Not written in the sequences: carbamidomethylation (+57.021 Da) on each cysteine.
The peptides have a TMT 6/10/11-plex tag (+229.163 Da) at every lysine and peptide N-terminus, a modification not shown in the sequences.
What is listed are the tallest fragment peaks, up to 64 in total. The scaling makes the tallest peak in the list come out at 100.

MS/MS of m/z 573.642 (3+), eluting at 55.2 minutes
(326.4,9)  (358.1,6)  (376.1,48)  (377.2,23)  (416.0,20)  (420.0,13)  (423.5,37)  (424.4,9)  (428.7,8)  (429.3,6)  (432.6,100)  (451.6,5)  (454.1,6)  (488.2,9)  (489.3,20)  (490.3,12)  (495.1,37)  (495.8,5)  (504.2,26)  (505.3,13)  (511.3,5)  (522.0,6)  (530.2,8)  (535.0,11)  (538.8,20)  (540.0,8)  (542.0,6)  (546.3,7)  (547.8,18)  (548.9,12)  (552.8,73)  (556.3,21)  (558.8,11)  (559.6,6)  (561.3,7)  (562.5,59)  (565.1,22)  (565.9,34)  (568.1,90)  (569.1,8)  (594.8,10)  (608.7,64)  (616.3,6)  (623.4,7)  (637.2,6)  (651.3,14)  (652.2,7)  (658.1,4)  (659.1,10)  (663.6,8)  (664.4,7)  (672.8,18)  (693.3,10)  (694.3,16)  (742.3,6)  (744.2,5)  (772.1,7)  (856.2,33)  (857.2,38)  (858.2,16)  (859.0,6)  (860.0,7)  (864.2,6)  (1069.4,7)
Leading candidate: QPEGTNPDFQK 99%
Chemical formula: C70[13C]8H121N17[15N]2O24 | Monoisotopic mass: 1717.9041 Da | Explained intensity: 32% | Bond coverage: 6 of 10 | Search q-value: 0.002 | Source protein: G protein-regulated inducer of neurite outgrowth 3 (Gprin3, Q8BWS5) | Position in protein: 443-453 | Species: Mus musculus | Neutral mass: 1717.904 Da | Stretches of unproven order: P2-T5, P7-D8
Fragment assignments: 358.1 b1, 376.1 y1, 428.7 b6^2, 432.6 y5^2, 489.3 y6^2, 504.2 y2, 535.0 b8^2, 556.3 a3, 608.7 b9^2, 651.3 y3, 652.2 y3 M+1, 742.3 b5, 856.2 b6

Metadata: Taxonomy: Mus musculus. Enzyme used for proteolysis: trypsin. The spectra were recorded with CID fragmentation. Fragments were measured at unit resolution, so match them within 0.5 m/z.